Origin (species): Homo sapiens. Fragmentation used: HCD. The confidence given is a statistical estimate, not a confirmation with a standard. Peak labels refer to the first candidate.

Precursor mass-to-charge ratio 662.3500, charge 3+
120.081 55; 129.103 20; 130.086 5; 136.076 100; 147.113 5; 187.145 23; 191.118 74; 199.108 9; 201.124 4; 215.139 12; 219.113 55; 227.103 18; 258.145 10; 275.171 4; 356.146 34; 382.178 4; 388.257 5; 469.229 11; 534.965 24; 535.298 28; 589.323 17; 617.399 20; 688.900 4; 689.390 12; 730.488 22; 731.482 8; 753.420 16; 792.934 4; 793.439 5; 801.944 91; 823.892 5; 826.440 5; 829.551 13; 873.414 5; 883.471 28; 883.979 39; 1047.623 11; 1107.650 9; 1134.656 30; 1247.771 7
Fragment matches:
689.390,y12++
883.979,y15++ +YPE
219.113,b2 +AF
382.178,b3 +Y
258.145,y2-H2O
793.439,y14-H2O++
191.118,a2
187.145,LT-CO internal
199.108,PE-CO internal
201.124,IS internal
215.139,LT internal
227.103,PE internal
356.146,PEE internal
469.229,PEEI internal
120.081,imm(F)
136.076,imm(Y)
Top candidate: AFYPEEISSMVLTKLKE (prob. 60%)
Precursor neutral mass: 1984.028 Da